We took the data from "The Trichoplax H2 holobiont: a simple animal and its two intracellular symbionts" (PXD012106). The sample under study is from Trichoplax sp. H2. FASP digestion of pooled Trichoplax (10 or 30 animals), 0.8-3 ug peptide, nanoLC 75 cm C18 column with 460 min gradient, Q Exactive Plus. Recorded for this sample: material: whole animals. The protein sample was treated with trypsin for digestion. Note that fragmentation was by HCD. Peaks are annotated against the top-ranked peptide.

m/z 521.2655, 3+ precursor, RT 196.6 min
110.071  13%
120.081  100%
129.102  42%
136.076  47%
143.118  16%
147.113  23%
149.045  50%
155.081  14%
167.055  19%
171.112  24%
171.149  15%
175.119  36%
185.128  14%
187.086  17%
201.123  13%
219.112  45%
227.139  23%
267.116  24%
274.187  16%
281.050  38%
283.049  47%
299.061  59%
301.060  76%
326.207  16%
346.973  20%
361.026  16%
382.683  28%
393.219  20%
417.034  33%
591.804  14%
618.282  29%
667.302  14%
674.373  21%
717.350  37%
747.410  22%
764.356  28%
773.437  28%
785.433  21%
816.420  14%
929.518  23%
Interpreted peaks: 175.119 y_1 +R, 667.302 y_5, 764.356 y_6 +P, 382.683 y_6++, 155.081 b_2-H2O, 120.081 Imm-F
Best hit: ATAEILQAPDETFR
Est. probability: 0.60
Observed mass: 1560.775 Da